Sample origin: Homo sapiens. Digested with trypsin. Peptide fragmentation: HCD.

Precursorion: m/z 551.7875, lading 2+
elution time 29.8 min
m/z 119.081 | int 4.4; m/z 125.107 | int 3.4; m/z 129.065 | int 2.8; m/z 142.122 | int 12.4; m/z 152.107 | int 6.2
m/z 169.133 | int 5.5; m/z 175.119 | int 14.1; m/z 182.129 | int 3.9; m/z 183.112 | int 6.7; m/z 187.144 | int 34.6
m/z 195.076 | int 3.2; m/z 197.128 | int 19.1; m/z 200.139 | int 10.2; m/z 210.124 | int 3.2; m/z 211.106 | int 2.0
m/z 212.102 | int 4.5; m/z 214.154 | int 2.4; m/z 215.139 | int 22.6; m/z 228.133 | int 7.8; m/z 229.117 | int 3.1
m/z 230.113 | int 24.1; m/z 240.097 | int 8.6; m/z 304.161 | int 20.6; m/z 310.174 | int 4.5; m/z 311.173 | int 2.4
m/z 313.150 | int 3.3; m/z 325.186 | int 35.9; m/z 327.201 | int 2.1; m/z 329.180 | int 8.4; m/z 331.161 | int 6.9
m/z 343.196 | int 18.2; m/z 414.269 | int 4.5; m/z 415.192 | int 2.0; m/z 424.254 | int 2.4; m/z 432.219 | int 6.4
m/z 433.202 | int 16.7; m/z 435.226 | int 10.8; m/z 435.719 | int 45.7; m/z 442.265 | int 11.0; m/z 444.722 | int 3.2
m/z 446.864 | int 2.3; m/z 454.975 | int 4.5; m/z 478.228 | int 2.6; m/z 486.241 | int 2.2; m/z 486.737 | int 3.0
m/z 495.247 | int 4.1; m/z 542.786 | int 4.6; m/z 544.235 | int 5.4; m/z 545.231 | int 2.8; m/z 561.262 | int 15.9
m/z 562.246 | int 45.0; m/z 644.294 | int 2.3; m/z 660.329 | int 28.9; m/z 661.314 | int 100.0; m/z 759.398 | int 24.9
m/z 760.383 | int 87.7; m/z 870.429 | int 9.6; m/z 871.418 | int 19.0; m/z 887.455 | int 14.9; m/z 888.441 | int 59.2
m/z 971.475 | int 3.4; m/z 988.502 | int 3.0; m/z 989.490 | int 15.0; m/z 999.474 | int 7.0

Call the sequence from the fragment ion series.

The neutral mass of the precursor (m/z 551.7875, 2+) is 1101.560 Da.

From the C-terminus, the y series, with water plus one proton (19.018) as its origin:
y1 175.119: +156.101 = R
y2 304.161: +129.042 = E
y3 433.202: +129.041 = perhaps E
y4 562.246: +129.044 = E
y5 661.314: +99.068 = V
y6 760.383: +99.069 = V
y7 888.441: +128.058 = Q
y8 989.490: +101.049 = T
Intact peptide (MH+) less the final y ion: 113.08 = L/I

We read the b series from the N-terminus, starting from a proton (1.007):
b2 215.139: +214.132 = a gap that fits L/I + T (order open)
b3 343.196: +128.057 = Q
b4 442.265: +99.069 = V

Result: LTQVVE{129.041}ER, incomplete where a mass is shown. L is written for L/I.

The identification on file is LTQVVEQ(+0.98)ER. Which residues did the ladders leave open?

The gap of 129.041 is Q(+0.98), calculated 129.043.
Total: 1101.567 Da calculated, 1101.560 Da from the precursor.

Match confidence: near certain
Fragment assignments:
175.119,y1 +R
304.161,y2 +E
433.202,y3 +Q(+0.98)
562.246,y4 +E
661.314,y5 +V
331.161,y5 2+
760.383,y6 +V
888.441,y7 +Q
444.722,y7 2+
989.490,y8 +T
495.247,y8 2+
215.139,b2 +LT
343.196,b3 +Q
442.265,b4 +V
415.192,y3-H2O
544.235,y4-H2O
870.429,y7-H2O
871.418,y7-NH3
435.719,y7-H2O 2+
971.475,y8-H2O
486.241,y8-H2O 2+
486.737,y8-NH3 2+
197.128,b2-H2O
325.186,b3-H2O
424.254,b4-H2O
187.144,a2
414.269,a4
542.786,prec-H2O 2+
200.139,int. QV-CO
211.106,int. VE-H2O
212.102,int. TQ-H2O
228.133,int. QV
229.117,int. VE
230.113,int. TQ
311.173,int. TQV-H2O
327.201,int. QVV
329.180,int. TQV